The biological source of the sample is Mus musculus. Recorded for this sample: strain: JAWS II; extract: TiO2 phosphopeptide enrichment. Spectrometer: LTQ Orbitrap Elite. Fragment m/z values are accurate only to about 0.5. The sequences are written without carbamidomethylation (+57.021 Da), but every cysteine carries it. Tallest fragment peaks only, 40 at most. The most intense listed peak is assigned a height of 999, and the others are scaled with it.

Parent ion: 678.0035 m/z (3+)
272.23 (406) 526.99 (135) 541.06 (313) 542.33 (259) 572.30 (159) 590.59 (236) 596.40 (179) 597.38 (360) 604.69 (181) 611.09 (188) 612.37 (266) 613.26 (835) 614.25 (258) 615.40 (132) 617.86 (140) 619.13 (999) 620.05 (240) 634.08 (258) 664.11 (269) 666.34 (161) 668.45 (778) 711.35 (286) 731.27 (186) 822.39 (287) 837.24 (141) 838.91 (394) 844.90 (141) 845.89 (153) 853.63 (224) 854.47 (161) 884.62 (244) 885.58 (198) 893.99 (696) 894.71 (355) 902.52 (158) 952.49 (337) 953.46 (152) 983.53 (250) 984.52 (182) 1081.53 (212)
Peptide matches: {"PMQSKPQSPVIQATAGS[Phospho]PK": 0.90, "PMQSKPQSPVIQAT[Phospho]AGSPK": 0.10}
Modified residues: phosphorylation on S17 | Elemental formula: C84H143N24O30PS | Matched intensity: 41% | Bond coverage: 7 of 18 | Protein match: Brefeldin A-inhibited guanine nucleotide-exchange protein 2 (Arfgef2, A2A5R2) | Location: 211-229 | Protein's organism: Mus musculus | Order not fixed by the main ion series: P1-M2, S4-K5, P6-S8, P9-V10, A13-K19
Peak assignments, taking the likeliest candidate: 541.06: b10^2; 542.33: y6-H3PO4; 572.30: b5; 597.38: b11^2; 613.26: y7-H3PO4 or y18-H3PO4^3; 711.35: y7; 731.27: y14^2; 822.39: y8-NH3; 838.91: y16^2; 845.89: b17-H3PO4^2; 853.63: y17-H3PO4^2; 884.62: b8; 894.71: b18-H3PO4^2 or b17^2; 902.52: y17^2; 952.49: y9; 953.46: y9 13C